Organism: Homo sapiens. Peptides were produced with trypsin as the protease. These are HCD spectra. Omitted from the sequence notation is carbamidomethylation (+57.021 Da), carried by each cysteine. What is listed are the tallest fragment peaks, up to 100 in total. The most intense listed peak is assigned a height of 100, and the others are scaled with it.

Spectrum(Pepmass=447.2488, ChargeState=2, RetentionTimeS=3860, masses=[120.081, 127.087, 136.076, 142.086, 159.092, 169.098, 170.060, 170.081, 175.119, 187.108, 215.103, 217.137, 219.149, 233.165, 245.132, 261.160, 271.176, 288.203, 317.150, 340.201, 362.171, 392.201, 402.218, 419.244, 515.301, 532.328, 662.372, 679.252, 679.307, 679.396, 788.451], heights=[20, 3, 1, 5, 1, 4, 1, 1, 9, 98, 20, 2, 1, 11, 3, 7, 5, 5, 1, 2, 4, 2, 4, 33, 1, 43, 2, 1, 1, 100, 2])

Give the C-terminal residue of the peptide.
It is arginine (R).

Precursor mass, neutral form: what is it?
M = (m/z − 1.00728) × 2 = 892.483 Da.

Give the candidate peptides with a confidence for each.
{"DVFLMIR": "firm"}

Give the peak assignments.
* 120.081 = immonium F
* 175.119 = y1
* 187.108 = a2
* 215.103 = b2
* 217.137 = internal LM-CO
* 233.165 = internal FL-CO
* 245.132 = internal LM
* 261.160 = internal FL
* 271.176 = y2-NH3
* 288.203 = y2
* 340.201 = y5 2+
* 362.171 = b3
* 392.201 = internal FLM
* 402.218 = y3-NH3
* 419.244 = y3
* 515.301 = y4-NH3
* 532.328 = y4
* 662.372 = y5-NH3
* 679.396 = y5

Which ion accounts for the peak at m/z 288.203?
Assignment for m/z 288.203: y2, i.e. the last 2 residues (IR), charge 1+.

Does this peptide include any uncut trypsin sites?
Count: 0.

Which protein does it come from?
Elongin-B (ELOB, Q15370), residues 2 to 8.